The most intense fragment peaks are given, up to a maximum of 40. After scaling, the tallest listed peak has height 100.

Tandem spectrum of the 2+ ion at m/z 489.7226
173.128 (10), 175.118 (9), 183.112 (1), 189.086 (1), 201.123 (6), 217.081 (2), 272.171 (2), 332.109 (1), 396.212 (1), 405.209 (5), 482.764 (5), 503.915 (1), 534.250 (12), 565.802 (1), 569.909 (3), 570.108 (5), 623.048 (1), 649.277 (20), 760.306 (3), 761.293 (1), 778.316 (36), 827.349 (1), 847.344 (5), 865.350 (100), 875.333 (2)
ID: ISEDETER, high, 99%
Mods: none | Calculated mass: 977.4302 Da | Matched intensity: 91% | Cleavages seen: 6 of 7 | Species: Homo sapiens | Observed mass: 977.431 Da | Order not fixed by the main ion series: T6-E7
Assigned peaks:
173.128 10 a2
175.118 9 y1
183.112 1 b2-H2O
189.086 1 int. SE-CO
201.123 6 b2
217.081 2 int. SE
272.171 2 ?
332.109 1 int. SED
396.212 1 ?
405.209 5 y3
482.764 5 ?
503.915 1 ?
534.250 12 y4
565.802 1 ?
569.909 3 ?
570.108 5 ?
623.048 1 ?
649.277 20 y5
760.306 3 y6-H2O
761.293 1 y6-NH3
778.316 36 y6
827.349 1 ?
847.344 5 y7-H2O
865.350 100 y7
875.333 2 ?

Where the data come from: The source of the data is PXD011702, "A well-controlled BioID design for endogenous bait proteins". Organism(s): Homo sapiens. HCT116 cells, doxorubicin 1 µM and biotin 50 µM for 24 h, RIPA lysis, streptavidin bead enrichment of biotinylated proteins, on-bead trypsin digestion, label-free LC-MS/MS on Q Exactive (HCD). Experimental condition: strain: HCT116; material: cells; treatment: doxorubicin and biotin; dose: doxorubicin 1 µM; biotin 50 µM; time: 24 h; medium: McCoy's 5A with dialyzed FBS; extract: streptavidin enrichment of biotinylated proteins. Digestion enzyme: trypsin. Measured on Q Exactive. Where isotope peaks gave a fragment's charge, it was converted to its singly charged m/z.